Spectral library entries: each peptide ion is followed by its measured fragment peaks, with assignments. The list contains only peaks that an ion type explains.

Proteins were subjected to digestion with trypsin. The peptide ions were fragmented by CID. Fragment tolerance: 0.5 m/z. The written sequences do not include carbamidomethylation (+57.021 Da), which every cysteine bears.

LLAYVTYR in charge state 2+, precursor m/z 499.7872
x=199.2 | intensity=0.23 | id=a2
x=227.1 | intensity=0.28 | id=b2
x=298.1 | intensity=0.07 | id=b3
x=433.2 | intensity=0.06 | id=a4
x=439.2 | intensity=0.14 | id=y3
x=440.1 | intensity=0.06 | id=y3 13C
x=461.2 | intensity=0.09 | id=b4
x=490.4 | intensity=0.37 | id=precursor-H2O^2
x=538.3 | intensity=0.18 | id=y4
x=560.4 | intensity=0.08 | id=b5
x=661.4 | intensity=0.04 | id=b6
x=701.4 | intensity=0.24 | id=y5
x=702.4 | intensity=0.08 | id=y5 13C
x=772.4 | intensity=1.00 | id=y6
x=773.4 | intensity=0.30 | id=y6 13C
x=885.5 | intensity=0.04 | id=y7
Assignment confidence: 0.99

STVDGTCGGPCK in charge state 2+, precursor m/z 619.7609
x=270.1 | intensity=0.10 | id=b3-H2O
x=403.2 | intensity=0.09 | id=b4
x=404.2 | intensity=0.16 | id=y3
x=518.2 | intensity=0.10 | id=y5
x=525.7 | intensity=0.48 | id=y10^2
x=543.3 | intensity=0.05 | id=b6-H2O
x=567.3 | intensity=0.11 | id=y11-H2O^2
x=610.8 | intensity=1.00 | id=precursor-H2O^2
x=678.2 | intensity=0.22 | id=y6
x=779.4 | intensity=0.07 | id=y7
x=835.2 | intensity=0.08 | id=b9
x=836.3 | intensity=0.33 | id=y8
x=837.4 | intensity=0.09 | id=y8 13C
x=933.4 | intensity=0.07 | id=y9-H2O
x=951.3 | intensity=0.53 | id=y9
x=952.4 | intensity=0.10 | id=y9 13C
x=1050.5 | intensity=0.21 | id=y10
x=1092.4 | intensity=0.09 | id=b11
Assignment confidence: 0.99

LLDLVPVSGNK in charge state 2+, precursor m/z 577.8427
x=227.2 | intensity=0.09 | id=b2
x=342.2 | intensity=0.13 | id=b3
x=455.2 | intensity=0.14 | id=b4
x=536.3 | intensity=0.08 | id=b5-H2O
x=554.3 | intensity=0.63 | id=b5
x=555.3 | intensity=0.13 | id=b5 13C
x=568.5 | intensity=0.47 | id=precursor-H2O^2
x=601.3 | intensity=1.00 | id=y6
x=602.3 | intensity=0.21 | id=y6 13C
x=683.5 | intensity=0.08 | id=y7-NH3
x=700.4 | intensity=0.30 | id=y7
x=813.5 | intensity=0.11 | id=y8
x=928.5 | intensity=0.41 | id=y9
x=929.5 | intensity=0.17 | id=y9 13C
Assignment confidence: 0.98